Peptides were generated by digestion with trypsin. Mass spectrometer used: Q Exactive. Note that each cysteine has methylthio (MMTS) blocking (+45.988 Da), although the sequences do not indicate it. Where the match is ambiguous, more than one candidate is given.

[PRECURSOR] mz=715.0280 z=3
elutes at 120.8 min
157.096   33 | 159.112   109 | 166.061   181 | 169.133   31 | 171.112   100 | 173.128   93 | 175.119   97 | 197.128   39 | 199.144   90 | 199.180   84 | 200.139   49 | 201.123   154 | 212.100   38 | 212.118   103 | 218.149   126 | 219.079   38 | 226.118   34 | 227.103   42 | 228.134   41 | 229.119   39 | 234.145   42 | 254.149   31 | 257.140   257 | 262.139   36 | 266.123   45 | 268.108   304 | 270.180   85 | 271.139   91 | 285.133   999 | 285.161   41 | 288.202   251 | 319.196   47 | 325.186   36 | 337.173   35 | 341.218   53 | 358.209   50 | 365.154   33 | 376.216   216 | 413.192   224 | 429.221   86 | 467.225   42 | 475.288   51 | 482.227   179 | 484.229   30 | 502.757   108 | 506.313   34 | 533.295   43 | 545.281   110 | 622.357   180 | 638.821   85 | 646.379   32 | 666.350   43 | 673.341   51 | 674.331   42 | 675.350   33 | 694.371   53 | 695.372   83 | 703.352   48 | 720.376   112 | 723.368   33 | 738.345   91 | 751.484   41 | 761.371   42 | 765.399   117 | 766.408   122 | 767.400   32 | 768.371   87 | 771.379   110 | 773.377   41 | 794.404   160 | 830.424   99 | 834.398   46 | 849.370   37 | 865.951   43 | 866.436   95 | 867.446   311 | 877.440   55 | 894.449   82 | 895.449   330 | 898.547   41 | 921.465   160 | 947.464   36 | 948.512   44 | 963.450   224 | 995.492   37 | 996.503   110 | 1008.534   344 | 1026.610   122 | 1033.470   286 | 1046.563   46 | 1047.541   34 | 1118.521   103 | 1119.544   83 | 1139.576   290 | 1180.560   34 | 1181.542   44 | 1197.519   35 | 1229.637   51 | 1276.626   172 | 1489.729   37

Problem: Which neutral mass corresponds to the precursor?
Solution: Subtract 1.00728 from the m/z and multiply the result by 3: 2142.062 Da.

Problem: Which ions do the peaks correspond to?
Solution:
218.149,y2
319.196,y3
376.216,y4
475.288,y5
622.357,y6
794.404,y8
895.449,y9
1008.534,y10
1139.576,y11
1276.626,y12
638.821,y12^2
1489.729,y14
830.424,y16^2
865.951,y17^2
285.133,b2
413.192,b3
484.229,b4
768.371,b7
867.446,b8
502.757,b9^2
675.350,b12^2
761.371,b14^2
200.139,y2-H2O
201.123,y2-NH3
358.209,y4-H2O
877.440,y9-H2O
921.465,y18-NH3^2
1118.521,b10-NH3
257.140,a2
157.096,internal VG
171.112,internal GI
228.134,internal IN
266.123,internal HQ

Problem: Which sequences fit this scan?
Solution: FHQAGINVHMLTGDFVGTAK
Conf.: almost certain, 99%
Close rivals: none in contention
Another precursor seems to contribute: SGRPFPEFDFPQQQGYDK [z=3] - y2 262.139, y4 482.227, b5 545.281, y6 738.345, b7 771.379, y8 963.450, b9 1033.470